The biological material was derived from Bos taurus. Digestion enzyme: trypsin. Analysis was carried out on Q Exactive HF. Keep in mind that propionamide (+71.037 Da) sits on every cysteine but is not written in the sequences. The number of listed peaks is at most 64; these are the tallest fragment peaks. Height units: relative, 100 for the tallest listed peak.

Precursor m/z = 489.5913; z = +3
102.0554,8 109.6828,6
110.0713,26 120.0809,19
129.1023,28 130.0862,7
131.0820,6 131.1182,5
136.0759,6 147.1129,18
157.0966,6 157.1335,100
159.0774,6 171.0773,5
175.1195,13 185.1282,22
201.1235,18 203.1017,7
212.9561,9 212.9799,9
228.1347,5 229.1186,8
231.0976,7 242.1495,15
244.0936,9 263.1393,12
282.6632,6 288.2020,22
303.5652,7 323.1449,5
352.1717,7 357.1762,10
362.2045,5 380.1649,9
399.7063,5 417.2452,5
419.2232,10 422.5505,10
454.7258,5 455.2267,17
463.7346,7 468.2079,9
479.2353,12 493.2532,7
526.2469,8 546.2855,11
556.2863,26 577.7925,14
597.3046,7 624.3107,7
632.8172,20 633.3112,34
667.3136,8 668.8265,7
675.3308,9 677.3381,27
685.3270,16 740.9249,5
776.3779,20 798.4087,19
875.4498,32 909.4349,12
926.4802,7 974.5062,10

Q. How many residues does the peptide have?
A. Peptide length = 13 residues.

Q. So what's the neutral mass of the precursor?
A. In daltons, 1465.752, from (m/z − 1.00728) × 3.

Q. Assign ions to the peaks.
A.
147.1129 y1
362.2045 y3
419.2232 y4
556.2863 y5
685.3270 y6
798.4087 y7
399.7063 y7^2+
926.4802 y8
463.7346 y8^2+
577.7925 y10^2+
185.1282 b2
129.1023 y1-H2O
130.0862 y1-NH3
667.3136 y6-H2O
909.4349 y8-NH3
454.7258 y8-H2O^2+
455.2267 y8-NH3^2+
632.8172 y11-H2O^2+
633.3112 y11-NH3^2+
157.1335 a2
201.1235 int(DL-CO)
229.1186 int(DL)
242.1495 int(LQ)
244.0936 int(QD)
357.1762 int(LQD)
102.0554 imm(E)
110.0713 imm(H)

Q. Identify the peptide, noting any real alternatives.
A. ALQDLQLEHGSQK
Reliability: 0.99
Also possible: none in contention

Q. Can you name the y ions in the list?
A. y1, y3, y4, y5, y6, y7, y8 and y10.

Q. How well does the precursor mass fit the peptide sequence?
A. theoretical_mz=489.5914; error=-0.3 ppm.

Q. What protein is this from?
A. Leucine zipper transcription factor-like protein 1 (LZTFL1, Q3ZBL4), residues 188 to 200.

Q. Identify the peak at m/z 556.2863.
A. The signal at m/z 556.2863 is annotated y5: the last 5 residues (HGSQK), charge 1+.